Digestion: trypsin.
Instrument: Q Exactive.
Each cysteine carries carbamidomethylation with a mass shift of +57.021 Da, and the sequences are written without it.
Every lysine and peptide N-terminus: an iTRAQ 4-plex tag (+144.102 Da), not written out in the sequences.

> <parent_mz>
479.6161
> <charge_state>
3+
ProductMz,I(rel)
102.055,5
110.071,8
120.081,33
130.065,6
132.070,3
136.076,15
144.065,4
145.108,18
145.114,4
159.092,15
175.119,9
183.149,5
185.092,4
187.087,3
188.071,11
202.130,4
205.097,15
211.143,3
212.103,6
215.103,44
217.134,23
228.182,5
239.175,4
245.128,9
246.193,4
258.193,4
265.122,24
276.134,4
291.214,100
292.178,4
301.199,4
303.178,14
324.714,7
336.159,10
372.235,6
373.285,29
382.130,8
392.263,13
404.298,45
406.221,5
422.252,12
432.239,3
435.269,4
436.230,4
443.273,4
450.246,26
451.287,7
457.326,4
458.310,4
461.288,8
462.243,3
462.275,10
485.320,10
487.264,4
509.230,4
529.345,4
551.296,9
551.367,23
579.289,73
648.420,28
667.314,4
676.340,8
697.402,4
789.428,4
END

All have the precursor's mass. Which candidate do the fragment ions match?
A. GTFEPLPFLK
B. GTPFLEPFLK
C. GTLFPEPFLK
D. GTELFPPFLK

Candidate A. The counts of b and y ions that match are 11 for A, 8 for B, 8 for C and 8 for D.

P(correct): 0.99
Fragment ions: 102.06 (imm. E), 120.08 (imm. F), 145.11 (intact tag), 183.15 (internal-PL-CO), 202.13 (b1), 211.14 (internal-PL), 217.13 (internal-PF-CO), 245.13 (internal-PF), 291.21 (y1), 303.18 (b2), 324.71 (y4++), 404.30 (y2), 422.25 (a3), 432.24 (b3-H2O), 450.25 (b3), 551.30 (a4), 551.37 (y3), 579.29 (b4), 648.42 (y4), 676.34 (b5), 789.43 (b6)